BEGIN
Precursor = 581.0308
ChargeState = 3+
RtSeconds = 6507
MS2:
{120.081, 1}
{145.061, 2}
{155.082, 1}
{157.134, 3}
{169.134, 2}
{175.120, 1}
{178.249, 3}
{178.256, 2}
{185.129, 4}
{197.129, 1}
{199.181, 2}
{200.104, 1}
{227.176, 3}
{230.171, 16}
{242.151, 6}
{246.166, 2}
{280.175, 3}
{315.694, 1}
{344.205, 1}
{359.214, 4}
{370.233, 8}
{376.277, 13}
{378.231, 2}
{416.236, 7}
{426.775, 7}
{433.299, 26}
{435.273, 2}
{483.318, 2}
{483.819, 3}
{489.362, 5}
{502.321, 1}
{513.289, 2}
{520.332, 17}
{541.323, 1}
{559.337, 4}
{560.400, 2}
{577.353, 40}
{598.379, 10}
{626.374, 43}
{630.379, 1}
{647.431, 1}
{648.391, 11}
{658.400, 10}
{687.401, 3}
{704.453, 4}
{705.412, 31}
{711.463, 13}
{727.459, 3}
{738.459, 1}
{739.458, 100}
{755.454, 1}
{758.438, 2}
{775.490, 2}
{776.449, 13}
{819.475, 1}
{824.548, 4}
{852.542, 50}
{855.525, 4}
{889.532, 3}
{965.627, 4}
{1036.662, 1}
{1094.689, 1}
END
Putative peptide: [+229.1629]-EGPLLILAGAGSGK[+229.1629]
Probability: 99%
Modifications: a TMT 6/10/11-plex tag on the N-terminus and a TMT 6/10/11-plex tag on K14
Monoisotopic mass: 1740.0551 Da
Precursor error: +8.9 ppm
Matched intensity: 86%
Source protein: ATP-dependent DNA helicase (Dhaf_1514, B8FP41)
Protein positions: 19-32
Measured neutral mass: 1740.071 Da
Order not fixed by the main ion series: none
Labelled peaks: 145.061: int GS; 155.082: int GP; 157.134: int LA-CO; 185.129: int LA; 199.181: int LL-CO; 200.104: int AGA; 227.176: int LL; 230.171: whole tag; 242.151: int LAG; 280.175: y4-H2O 2+; 315.694: y5-H2O 2+; 344.205: y6-H2O 2+; 359.214: b1; 376.277: y1; 416.236: b2; 433.299: y2; 502.321: y3-H2O; 513.289: b3; 520.332: y3; 559.337: y4-H2O; 577.353: y4; 598.379: a4; 626.374: b4; 630.379: y5-H2O; 648.391: y5; 687.401: y6-H2O; 705.412: y6; 711.463: a5; 739.458: b5; 758.438: y7-H2O; 776.449: y7; 824.548: a6; 852.542: b6; 889.532: y8; 965.627: b7; 1036.662: b8
Probably co-isolated: [+229.1629]-DLTVPVLAGSALK[+229.1629]/3 at m/z 581.37, with 489.362: y2; 560.400: y3; 647.431: y4; 658.400: b4; 704.453: y5; 755.454: b5; 775.490: y6

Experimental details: The biological material was derived from Desulfitobacterium hafniense DCB-2. The sample: strain: DCB-2; material: cells; extract: OFF-Gel peptide fraction; fraction: 06. The proteins underwent trypsin digestion. Fragmentation by HCD; spectra measured on Orbitrap Fusion Lumos.